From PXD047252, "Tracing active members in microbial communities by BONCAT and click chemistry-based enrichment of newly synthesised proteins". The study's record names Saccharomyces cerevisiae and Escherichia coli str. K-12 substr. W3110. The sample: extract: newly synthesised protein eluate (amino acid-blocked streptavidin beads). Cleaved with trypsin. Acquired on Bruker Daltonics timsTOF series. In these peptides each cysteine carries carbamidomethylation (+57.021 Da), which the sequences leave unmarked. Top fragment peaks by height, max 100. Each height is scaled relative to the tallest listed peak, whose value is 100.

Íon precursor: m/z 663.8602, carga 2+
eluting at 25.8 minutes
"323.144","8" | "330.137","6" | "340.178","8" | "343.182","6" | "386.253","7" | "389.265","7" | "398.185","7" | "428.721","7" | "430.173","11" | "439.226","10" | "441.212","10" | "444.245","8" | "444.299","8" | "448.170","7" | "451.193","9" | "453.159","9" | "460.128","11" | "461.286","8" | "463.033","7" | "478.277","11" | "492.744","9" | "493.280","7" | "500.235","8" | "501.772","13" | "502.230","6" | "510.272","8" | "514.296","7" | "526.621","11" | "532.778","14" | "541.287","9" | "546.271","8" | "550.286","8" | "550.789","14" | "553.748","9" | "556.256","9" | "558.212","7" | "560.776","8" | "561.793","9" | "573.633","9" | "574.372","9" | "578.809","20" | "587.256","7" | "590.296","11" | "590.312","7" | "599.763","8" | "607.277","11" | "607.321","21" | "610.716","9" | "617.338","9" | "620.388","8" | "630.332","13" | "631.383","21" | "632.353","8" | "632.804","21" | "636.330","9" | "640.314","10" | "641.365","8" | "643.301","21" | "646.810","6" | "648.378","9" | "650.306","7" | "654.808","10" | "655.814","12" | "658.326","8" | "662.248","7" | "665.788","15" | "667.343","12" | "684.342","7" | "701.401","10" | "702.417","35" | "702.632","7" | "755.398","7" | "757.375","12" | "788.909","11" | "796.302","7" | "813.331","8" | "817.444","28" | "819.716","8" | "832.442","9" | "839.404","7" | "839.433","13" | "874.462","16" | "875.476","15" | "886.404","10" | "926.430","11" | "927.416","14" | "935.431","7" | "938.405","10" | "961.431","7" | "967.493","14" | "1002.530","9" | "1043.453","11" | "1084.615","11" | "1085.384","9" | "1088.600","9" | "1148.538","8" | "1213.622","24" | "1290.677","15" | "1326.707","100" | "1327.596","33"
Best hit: IGGPQGDAGLTGRK - 99%
Elemental formula: C55H95N19O19; Error: +0.5 ppm; Intensity explained: 31%; Backbone bonds with an ion: 11 of 13; Order not shown by the fragments: G12-K14
Ion assignments: 461.29: y4, 501.77: y10^2+, 510.27: b6, 541.29: y11-18^2+, 550.29: y11^2+, 574.37: y5, 578.81: y12^2+, 607.28: b7-18, 607.32: y13^2+, 631.38: y6, 702.42: y7, 817.44: y8, 874.46: y9, 967.49: b11, 1002.53: y10, 1213.62: y13, 1326.71: precursor